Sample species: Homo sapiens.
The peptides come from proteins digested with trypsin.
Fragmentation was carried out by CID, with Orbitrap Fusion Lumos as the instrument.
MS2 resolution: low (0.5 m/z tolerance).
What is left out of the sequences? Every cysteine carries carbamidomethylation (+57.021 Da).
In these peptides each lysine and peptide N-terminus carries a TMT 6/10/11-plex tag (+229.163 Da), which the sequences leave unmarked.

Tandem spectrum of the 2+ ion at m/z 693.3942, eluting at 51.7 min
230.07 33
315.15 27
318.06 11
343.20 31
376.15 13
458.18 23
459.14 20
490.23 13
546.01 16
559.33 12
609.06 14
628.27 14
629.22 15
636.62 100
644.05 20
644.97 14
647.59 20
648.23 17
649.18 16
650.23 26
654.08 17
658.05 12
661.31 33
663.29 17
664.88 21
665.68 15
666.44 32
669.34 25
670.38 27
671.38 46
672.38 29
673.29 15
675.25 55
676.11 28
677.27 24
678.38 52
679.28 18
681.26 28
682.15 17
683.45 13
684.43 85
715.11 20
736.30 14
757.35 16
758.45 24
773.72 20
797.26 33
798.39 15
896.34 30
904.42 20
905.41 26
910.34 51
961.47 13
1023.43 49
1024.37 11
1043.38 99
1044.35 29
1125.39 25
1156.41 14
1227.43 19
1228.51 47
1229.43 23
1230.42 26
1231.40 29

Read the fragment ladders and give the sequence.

The precursor appears at m/z 693.3942 with charge 2+; its neutral mass is 1384.774 Da.

The y series is read from the C-terminus and starts from water plus a proton (19.018):
y ion 736.30: +717.28 = residues left unassigned
y ion 896.34: +160.04 = C(+57.02)
y ion 1043.38: +147.04 = F
Interval from the last y ion to the full peptide (MH+): 342.40 = L/I with the terminal +229.16

Here is the b series, read from the N-terminus and starting from a proton (1.007):
b1 343.20: +342.19 = L/I with the terminal +229.16
b2 490.23: +147.03 = F
b3 650.23: +160.00 = C(+57.02)
b4 797.26: +147.03 = F
b5 910.34: +113.08 = L/I
b6 1023.43: +113.09 = L/I
Between the last b ion and the whole peptide (MH+ - H2O): 344.34 = residues left unassigned

From these steps alone: LFCFLL{344.34}. Leu and Ile weigh the same, so both are written L.

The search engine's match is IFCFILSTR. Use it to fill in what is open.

STR weighs 344.181, for the gap of 344.34.
Total: 1384.774 Da calculated, 1384.774 Da from the precursor.

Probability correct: 0.98
Peaks accounted for:
  1043.38 y_8
  684.43 prec-H2O++
  910.34 b_5
  1023.43 b_6
  797.26 b_4
  343.20 b_1
  896.34 y_7
  1044.35 y_8 isotope
  315.15 a_1
  650.23 b_3
  458.18 y_4-H2O
  798.39 b_4 isotope
  736.30 y_6
  490.23 b_2
  1024.37 b_6 isotope